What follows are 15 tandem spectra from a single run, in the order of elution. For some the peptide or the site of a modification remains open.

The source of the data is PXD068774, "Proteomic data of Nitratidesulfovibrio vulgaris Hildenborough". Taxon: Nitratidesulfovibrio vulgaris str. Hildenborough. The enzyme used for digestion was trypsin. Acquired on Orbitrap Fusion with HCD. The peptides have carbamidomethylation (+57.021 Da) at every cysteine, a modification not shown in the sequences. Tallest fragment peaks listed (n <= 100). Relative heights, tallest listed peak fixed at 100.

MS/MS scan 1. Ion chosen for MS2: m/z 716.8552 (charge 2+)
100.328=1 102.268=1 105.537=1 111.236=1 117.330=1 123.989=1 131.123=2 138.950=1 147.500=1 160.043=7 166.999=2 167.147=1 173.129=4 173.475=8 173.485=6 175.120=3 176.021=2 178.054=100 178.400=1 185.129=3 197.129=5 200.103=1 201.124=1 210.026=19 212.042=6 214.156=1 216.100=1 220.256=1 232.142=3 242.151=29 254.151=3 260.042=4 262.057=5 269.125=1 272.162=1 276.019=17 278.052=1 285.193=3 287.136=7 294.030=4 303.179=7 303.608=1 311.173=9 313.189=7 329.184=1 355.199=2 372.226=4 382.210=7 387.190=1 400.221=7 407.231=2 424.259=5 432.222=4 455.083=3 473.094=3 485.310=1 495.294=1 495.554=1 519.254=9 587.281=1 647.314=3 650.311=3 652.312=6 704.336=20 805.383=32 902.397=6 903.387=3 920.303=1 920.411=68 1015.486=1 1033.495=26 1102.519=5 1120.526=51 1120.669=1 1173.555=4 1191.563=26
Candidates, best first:
1) GAIASIDTGQSEAGR - very strong, 99%
Modified residues: none
Elemental formula: C57H97N19O24
Bonds covered: 12 of 14
Species: Nitratidesulfovibrio vulgaris
Precursor neutral mass: 1431.696 Da
Fragment matches: 173.129 -> internal SI-CO, 175.120 -> y1, 185.129 -> internal AI, 201.124 -> internal SI, 214.156 -> a3, 216.100 -> internal QS, 232.142 -> y2, 242.151 -> b3, 254.151 -> internal IAS-H2O, 269.125 -> internal TGQ-H2O, 272.162 -> internal IAS, 285.193 -> a4, 287.136 -> internal TGQ, 303.179 -> y3, 313.189 -> b4, 372.226 -> a5, 382.210 -> b5-H2O, 387.190 -> internal ASID, 400.221 -> b5, 432.222 -> y4, 495.294 -> b6-H2O, 519.254 -> y5, 587.281 -> y12-H2O++, 647.314 -> y6, 704.336 -> y7, 805.383 -> y8, 902.397 -> y9-H2O, 903.387 -> y9-NH3, 920.411 -> y9, 1015.486 -> y10-H2O, 1033.495 -> y10, 1102.519 -> y11-H2O, 1120.526 -> y11, 1173.555 -> y12-H2O, 1191.563 -> y12

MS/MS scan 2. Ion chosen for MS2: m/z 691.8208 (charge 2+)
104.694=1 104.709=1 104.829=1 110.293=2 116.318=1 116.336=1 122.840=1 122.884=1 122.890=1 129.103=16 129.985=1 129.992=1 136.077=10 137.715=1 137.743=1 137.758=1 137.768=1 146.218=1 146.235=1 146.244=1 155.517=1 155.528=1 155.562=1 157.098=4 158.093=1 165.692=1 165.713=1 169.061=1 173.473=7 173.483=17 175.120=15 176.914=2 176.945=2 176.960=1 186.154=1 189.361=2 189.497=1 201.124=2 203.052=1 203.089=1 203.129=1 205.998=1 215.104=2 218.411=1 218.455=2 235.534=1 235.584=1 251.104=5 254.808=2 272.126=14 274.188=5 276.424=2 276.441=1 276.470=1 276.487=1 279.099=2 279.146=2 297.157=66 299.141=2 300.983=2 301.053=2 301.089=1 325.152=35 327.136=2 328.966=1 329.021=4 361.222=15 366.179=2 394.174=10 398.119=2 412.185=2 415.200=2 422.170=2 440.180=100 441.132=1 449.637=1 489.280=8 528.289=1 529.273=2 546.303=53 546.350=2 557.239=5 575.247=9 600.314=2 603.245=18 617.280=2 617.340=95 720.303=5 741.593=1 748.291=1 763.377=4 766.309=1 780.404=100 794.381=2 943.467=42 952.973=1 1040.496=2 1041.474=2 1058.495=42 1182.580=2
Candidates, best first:
1) [Gln->pyro-Glu]-QGGVDYYAGQSVR - very strong, 99%
Modified residues: cyclisation to pyroglutamate on the N-terminus
Elemental formula: C60H87N17O21
Bonds covered: 10 of 12
Species: Nitratidesulfovibrio vulgaris
Precursor neutral mass: 1381.627 Da
Fragment matches: 129.103 -> internal GV-CO, 136.077 -> immonium Y, 157.098 -> internal GV, 158.093 -> y1-NH3, 169.061 -> b2, 175.120 -> y1, 215.104 -> internal VD, 251.104 -> internal DY-CO, 272.126 -> internal GVD, 274.188 -> y2, 279.099 -> internal DY, 297.157 -> a4, 299.141 -> internal YY-CO, 325.152 -> b4, 327.136 -> internal YY, 361.222 -> y3, 412.185 -> a5, 422.170 -> b5-H2O, 440.180 -> b5, 489.280 -> y4, 528.289 -> y5-H2O, 529.273 -> y5-NH3, 546.303 -> y5, 575.247 -> a6, 600.314 -> y6-NH3, 603.245 -> b6, 617.340 -> y6, 748.291 -> b7-H2O, 763.377 -> y7-NH3, 766.309 -> b7, 780.404 -> y7, 943.467 -> y8, 1041.474 -> y9-NH3, 1058.495 -> y9

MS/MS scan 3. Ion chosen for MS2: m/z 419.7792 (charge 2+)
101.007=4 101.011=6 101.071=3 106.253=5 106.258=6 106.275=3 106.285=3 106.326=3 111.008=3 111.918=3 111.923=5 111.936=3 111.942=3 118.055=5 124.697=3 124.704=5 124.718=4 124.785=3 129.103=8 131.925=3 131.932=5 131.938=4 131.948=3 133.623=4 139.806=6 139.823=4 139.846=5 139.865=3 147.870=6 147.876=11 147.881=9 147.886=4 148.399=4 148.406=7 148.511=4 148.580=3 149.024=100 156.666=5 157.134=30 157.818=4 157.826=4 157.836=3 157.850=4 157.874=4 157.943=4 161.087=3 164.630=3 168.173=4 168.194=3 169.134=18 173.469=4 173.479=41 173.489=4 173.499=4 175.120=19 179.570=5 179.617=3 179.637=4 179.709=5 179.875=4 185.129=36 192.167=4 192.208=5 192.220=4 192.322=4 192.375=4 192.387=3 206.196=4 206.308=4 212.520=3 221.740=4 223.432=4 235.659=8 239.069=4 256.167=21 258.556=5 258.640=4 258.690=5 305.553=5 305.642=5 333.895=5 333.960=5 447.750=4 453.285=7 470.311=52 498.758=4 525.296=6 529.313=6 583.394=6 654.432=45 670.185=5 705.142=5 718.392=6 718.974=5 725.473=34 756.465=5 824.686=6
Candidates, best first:
1) IAALPVVR - very strong, 99%
Modified residues: none
Elemental formula: C39H71N11O9
Bonds covered: 5 of 7
Species: Nitratidesulfovibrio vulgaris
Precursor neutral mass: 837.544 Da
Fragment matches: 157.134 -> a2, 175.120 -> y1, 185.129 -> b2, 235.659 -> y4++, 256.167 -> b3, 453.285 -> y4-NH3, 470.311 -> y4, 583.394 -> y5, 654.432 -> y6, 725.473 -> y7

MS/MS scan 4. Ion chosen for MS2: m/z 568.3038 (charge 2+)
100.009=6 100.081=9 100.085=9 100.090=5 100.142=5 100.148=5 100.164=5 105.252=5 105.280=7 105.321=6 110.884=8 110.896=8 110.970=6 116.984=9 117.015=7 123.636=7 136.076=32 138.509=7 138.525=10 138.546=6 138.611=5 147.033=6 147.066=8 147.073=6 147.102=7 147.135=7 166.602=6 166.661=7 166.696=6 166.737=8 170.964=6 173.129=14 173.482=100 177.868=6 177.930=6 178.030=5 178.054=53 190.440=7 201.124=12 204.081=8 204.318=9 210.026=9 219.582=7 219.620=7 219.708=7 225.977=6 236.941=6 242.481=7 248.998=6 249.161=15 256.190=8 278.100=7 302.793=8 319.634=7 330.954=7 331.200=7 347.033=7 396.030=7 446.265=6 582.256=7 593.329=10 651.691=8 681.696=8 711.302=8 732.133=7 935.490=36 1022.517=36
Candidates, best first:
1) ISGGEVFIDAK - strong, 90%
Modified residues: none
Elemental formula: C51H82N12O17
Bonds covered: 4 of 10
Species: Nitratidesulfovibrio vulgaris
Precursor neutral mass: 1134.593 Da
Fragment matches: 173.129 -> a2, 201.124 -> b2, 446.265 -> y4, 593.329 -> y5, 935.490 -> y9, 1022.517 -> y10

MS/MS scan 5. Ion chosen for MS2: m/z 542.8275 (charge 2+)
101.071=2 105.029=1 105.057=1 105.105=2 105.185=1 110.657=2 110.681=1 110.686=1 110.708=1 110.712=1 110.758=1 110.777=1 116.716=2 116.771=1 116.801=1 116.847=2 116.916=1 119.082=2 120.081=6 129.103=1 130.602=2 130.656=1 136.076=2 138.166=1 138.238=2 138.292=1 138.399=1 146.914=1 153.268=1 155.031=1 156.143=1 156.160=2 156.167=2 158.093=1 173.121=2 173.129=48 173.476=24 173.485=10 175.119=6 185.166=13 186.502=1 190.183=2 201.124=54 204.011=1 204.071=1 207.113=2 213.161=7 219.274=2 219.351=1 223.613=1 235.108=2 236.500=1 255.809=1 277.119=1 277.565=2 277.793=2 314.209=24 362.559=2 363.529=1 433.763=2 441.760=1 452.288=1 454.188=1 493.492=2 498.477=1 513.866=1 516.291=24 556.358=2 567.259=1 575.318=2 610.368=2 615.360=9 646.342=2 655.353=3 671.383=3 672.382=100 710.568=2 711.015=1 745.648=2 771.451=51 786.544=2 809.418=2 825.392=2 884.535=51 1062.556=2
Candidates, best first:
1) TVLVGVGNLGR - very strong, 99%
Modified residues: none
Elemental formula: C47H85N15O14
Bonds covered: 6 of 10
Species: Nitratidesulfovibrio vulgaris
Precursor neutral mass: 1083.640 Da
Fragment matches: 158.093 -> y1-NH3, 173.129 -> a2, 175.119 -> y1, 185.166 -> internal VL-CO, 201.124 -> b2, 213.161 -> internal VL, 314.209 -> b3, 452.288 -> b5-H2O, 516.291 -> y5, 615.360 -> y6, 655.353 -> y7-NH3, 672.382 -> y7, 771.451 -> y8, 884.535 -> y9

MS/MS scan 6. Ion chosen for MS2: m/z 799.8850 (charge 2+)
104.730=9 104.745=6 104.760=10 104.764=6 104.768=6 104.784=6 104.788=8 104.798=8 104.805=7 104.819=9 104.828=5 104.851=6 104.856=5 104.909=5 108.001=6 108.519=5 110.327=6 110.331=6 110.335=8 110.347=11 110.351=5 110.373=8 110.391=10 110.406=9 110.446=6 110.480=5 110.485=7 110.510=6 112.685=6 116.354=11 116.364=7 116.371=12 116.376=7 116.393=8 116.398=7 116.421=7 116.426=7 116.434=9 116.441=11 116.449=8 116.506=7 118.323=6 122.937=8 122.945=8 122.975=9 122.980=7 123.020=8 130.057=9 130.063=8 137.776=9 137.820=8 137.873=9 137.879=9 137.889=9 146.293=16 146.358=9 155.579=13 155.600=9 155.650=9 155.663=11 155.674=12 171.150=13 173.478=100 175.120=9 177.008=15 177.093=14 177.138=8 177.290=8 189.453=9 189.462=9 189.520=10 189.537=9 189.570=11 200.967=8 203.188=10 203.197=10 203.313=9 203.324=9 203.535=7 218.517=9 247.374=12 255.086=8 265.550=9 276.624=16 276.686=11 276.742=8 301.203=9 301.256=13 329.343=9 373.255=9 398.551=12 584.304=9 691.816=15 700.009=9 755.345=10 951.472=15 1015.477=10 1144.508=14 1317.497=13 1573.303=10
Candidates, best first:
1) VVQQELM[Oxidation]SSGWYR - strong, 90%
Modified residues: oxidation on M7
Elemental formula: C70H107N19O22S
Bonds covered: 4 of 12
Species: Nitratidesulfovibrio vulgaris
Precursor neutral mass: 1597.755 Da
Fragment matches: 171.150 -> a2, 175.120 -> y1, 584.304 -> b5, 691.816 -> y11-H2O++, 755.345 -> y6, 951.472 -> y8-CH4SO, 1015.477 -> y8, 1144.508 -> y9

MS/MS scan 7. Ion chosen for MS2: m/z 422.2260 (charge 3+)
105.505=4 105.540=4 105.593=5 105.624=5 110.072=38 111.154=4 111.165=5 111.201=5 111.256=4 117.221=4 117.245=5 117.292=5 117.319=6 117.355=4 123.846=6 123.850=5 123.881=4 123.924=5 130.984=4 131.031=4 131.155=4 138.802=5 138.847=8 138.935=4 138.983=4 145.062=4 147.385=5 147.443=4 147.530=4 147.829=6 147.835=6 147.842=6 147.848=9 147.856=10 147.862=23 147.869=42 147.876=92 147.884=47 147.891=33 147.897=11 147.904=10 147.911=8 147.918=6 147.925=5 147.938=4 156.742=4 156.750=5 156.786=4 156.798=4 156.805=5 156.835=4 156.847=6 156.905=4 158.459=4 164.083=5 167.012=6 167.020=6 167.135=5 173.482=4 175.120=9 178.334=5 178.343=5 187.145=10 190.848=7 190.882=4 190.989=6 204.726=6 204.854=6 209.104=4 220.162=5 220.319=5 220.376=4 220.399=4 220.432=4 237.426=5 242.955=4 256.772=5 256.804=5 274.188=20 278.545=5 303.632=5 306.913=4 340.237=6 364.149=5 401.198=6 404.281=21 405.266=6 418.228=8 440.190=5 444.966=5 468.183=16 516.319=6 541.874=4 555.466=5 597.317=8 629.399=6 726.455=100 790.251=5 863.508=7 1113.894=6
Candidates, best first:
1) ADGSAHPLLEVR - very strong, 99%
Modified residues: none
Elemental formula: C54H89N17O18
Bonds covered: 7 of 11
Species: Nitratidesulfovibrio vulgaris
Precursor neutral mass: 1263.656 Da
Fragment matches: 110.072 -> immonium H, 175.120 -> y1, 274.188 -> y2, 516.319 -> y4, 597.317 -> y11++, 629.399 -> y5, 726.455 -> y6, 863.508 -> y7

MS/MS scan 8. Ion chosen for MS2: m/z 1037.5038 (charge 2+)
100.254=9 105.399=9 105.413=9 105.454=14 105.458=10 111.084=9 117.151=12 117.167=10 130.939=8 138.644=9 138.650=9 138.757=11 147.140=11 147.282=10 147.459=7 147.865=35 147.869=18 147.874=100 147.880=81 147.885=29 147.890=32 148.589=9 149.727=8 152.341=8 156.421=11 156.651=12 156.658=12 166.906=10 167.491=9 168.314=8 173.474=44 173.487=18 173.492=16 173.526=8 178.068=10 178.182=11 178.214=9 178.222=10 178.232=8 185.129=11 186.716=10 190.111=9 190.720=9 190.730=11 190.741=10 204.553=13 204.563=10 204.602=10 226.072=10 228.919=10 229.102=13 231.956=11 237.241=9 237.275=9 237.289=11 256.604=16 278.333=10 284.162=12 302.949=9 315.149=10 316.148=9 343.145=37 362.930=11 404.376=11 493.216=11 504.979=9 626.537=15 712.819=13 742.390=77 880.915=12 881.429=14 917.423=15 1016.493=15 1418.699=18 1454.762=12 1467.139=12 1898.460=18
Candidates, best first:
1) LAEPMNPDYSTLPPHTYK - weak, 60%
Precursor neutral mass: 2072.993 Da
Fragment matches: 185.129 -> b2, 742.390 -> y6, 880.915 -> y15++, 1418.699 -> y12

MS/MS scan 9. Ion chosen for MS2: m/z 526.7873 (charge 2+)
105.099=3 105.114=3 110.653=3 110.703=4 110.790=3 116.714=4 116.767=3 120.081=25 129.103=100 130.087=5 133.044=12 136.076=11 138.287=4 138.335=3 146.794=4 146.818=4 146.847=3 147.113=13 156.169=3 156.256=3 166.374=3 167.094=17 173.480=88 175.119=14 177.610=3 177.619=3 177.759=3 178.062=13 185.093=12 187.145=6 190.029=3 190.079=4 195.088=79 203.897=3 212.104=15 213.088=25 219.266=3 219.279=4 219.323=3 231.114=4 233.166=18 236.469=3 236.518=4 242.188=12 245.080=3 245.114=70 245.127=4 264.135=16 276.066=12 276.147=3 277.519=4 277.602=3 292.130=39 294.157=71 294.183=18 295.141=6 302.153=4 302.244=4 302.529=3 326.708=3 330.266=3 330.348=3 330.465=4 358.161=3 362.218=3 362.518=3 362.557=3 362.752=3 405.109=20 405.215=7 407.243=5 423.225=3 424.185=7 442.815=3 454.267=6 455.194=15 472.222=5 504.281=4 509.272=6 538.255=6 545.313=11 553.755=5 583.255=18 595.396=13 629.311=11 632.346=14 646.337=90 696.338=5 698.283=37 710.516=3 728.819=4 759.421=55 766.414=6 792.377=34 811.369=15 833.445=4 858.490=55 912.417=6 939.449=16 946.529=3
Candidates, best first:
1) GHVIPTCLR - strong, 95%
Modified residues: only the fixed ones
Elemental formula: C45H77N15O12S
Bonds covered: 4 of 8
Species: Nitratidesulfovibrio vulgaris
Precursor neutral mass: 1051.560 Da
Fragment matches: 133.044 -> immonium C(cam), 167.094 -> a2, 175.119 -> y1, 195.088 -> b2, 276.147 -> b3-H2O, 294.157 -> b3, 407.243 -> b4, 472.222 -> internal IPTC, 629.311 -> y5-NH3, 646.337 -> y5, 759.421 -> y6, 858.490 -> y7

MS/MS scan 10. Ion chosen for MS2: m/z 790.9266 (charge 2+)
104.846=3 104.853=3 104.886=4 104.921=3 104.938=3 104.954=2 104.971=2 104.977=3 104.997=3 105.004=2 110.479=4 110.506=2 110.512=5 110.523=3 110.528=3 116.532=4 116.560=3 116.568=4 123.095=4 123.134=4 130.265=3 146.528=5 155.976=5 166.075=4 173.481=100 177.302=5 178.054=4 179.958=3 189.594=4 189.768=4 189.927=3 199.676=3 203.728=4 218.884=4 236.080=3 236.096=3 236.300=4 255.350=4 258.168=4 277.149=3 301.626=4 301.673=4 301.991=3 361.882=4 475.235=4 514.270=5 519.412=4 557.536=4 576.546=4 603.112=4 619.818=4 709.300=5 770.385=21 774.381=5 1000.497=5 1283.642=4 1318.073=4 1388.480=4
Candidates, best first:
1) ALIPSVVMPPSEGQR - weak, 60%
Precursor neutral mass: 1579.839 Da
Fragment matches: 770.385 -> y7, 1000.497 -> y9, 1283.642 -> y12

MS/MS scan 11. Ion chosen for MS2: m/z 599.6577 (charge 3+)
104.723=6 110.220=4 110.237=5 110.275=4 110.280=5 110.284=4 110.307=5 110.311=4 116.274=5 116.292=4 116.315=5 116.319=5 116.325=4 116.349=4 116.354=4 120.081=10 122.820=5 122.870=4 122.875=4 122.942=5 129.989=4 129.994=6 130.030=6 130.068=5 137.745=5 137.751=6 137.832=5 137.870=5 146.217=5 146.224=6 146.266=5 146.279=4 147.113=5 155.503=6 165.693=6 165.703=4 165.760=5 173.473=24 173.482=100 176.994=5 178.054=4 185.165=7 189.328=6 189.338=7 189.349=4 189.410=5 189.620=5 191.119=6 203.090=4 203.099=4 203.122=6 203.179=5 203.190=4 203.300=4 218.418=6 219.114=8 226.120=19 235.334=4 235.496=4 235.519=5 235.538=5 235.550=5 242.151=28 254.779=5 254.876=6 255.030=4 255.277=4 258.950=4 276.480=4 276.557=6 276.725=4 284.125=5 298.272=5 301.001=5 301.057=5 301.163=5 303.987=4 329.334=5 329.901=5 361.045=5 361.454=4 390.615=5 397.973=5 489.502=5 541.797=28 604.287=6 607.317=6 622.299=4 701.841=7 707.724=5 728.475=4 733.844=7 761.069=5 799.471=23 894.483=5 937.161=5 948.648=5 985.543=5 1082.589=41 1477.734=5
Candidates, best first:
1) GALVGSVMPGEPADKAGIK - strong, 90%
Modified residues: none
Elemental formula: C78H133N21O25S
Bonds covered: 6 of 18
Species: Nitratidesulfovibrio vulgaris
Precursor neutral mass: 1795.951 Da
Fragment matches: 147.113 -> y1, 242.151 -> b3, 541.797 -> y11++, 607.317 -> y12++, 799.471 -> y8, 985.543 -> y10, 1082.589 -> y11

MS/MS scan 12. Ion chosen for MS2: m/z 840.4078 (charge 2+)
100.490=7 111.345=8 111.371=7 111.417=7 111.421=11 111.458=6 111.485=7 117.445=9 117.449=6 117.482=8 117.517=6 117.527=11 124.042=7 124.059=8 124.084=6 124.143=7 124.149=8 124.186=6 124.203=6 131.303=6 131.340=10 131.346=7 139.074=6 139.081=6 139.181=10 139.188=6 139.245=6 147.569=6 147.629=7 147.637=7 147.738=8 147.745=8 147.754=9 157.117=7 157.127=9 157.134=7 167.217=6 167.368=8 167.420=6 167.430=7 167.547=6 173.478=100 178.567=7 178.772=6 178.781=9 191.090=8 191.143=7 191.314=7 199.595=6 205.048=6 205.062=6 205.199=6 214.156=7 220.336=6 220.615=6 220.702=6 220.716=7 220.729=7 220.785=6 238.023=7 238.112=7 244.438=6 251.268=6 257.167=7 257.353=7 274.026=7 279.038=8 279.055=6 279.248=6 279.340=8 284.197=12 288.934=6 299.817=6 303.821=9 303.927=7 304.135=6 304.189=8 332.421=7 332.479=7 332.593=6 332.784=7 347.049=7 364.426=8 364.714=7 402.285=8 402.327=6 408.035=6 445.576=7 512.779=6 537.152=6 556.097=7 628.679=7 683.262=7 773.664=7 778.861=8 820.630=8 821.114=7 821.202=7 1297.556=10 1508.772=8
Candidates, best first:
1) AVIVYDTMWHSTEK - weak, 60%
Precursor neutral mass: 1678.801 Da
Fragment matches: 284.197 -> b3, 1297.556 -> y10

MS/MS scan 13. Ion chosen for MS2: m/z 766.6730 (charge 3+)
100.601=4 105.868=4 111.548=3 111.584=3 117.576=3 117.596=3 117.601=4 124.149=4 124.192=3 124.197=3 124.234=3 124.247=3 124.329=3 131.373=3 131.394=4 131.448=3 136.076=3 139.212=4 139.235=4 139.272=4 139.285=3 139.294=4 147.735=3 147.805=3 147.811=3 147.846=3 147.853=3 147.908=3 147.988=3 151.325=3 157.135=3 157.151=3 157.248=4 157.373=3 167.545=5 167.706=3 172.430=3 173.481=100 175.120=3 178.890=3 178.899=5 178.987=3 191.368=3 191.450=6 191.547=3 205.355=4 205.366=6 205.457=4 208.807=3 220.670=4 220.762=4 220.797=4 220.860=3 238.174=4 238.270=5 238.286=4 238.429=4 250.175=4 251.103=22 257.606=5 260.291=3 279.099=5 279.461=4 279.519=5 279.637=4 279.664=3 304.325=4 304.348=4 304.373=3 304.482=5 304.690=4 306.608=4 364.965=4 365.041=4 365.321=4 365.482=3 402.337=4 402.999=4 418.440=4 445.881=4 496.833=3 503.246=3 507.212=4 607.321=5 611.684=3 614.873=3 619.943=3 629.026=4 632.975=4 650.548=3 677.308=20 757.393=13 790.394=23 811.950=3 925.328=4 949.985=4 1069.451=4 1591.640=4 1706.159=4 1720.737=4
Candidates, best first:
1) DYIDGVDVAEGDCVLCENVR - strong, 90%
Modified residues: only the fixed ones
Elemental formula: C94H148N26O37S2
Bonds covered: 5 of 19
Species: Nitratidesulfovibrio vulgaris
Precursor neutral mass: 2296.997 Da
Fragment matches: 136.076 -> immonium Y, 175.120 -> y1, 251.103 -> a2, 279.099 -> b2, 507.212 -> b4, 677.308 -> y5, 790.394 -> y6

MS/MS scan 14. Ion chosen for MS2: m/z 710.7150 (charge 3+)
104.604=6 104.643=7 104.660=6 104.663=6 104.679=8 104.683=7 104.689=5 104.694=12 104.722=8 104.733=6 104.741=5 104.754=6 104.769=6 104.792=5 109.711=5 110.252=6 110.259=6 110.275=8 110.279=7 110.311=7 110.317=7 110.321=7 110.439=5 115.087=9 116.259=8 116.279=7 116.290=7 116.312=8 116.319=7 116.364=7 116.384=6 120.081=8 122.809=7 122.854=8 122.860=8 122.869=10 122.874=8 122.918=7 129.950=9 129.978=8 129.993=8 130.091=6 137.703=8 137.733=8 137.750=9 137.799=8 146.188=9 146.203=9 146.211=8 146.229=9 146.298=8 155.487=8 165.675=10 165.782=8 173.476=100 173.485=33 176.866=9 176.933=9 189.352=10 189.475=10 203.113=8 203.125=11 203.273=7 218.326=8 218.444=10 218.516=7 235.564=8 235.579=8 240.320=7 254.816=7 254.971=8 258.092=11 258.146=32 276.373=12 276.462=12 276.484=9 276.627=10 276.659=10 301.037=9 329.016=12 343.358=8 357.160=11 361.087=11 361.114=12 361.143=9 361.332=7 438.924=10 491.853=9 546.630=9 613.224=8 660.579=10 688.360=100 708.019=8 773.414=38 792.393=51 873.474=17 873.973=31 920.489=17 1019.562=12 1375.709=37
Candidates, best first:
1) AAIETVGLPCVVKPVMSSSGK - strong, 90%
Modified residues: only the fixed ones
Elemental formula: C92H160N24O29S2
Bonds covered: 6 of 20
Species: Nitratidesulfovibrio vulgaris
Precursor neutral mass: 2129.123 Da
Fragment matches: 115.087 -> a2, 258.146 -> internal TVG, 357.160 -> internal PCV, 688.360 -> y13++, 773.414 -> y15++, 792.393 -> y8, 873.474 -> y17++, 873.973 -> y17++ 13C, 920.489 -> y9, 1019.562 -> y10, 1375.709 -> y13

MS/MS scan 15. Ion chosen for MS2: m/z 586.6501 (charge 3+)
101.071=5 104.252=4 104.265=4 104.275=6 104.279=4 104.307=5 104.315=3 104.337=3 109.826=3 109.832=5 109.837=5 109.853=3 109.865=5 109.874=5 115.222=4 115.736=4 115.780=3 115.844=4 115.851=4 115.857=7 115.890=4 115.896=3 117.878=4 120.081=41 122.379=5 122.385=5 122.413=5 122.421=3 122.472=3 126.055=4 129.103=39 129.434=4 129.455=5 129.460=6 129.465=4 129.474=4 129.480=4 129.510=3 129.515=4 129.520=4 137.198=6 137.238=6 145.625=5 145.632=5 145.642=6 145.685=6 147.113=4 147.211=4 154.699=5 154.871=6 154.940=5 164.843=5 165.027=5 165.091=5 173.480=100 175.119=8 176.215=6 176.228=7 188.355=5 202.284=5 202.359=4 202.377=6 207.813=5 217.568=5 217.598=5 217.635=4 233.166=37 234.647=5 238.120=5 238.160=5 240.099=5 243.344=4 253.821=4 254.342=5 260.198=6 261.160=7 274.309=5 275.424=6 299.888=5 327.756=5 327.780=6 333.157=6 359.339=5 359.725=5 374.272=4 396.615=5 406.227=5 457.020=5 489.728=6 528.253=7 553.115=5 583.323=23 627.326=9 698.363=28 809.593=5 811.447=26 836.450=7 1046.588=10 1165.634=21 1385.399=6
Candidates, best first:
1) FLQGFPGTVIAVTHDR - strong, 90%
Modified residues: none
Elemental formula: C81H124N22O22
Bonds covered: 7 of 15
Species: Nitratidesulfovibrio vulgaris
Precursor neutral mass: 1756.928 Da
Fragment matches: 101.071 -> immonium Q, 120.081 -> immonium F, 175.119 -> y1, 233.166 -> a2, 261.160 -> b2, 333.157 -> internal QGF, 406.227 -> y7++, 528.253 -> y4, 583.323 -> y11++, 627.326 -> y5, 698.363 -> y6, 811.447 -> y7, 1165.634 -> y11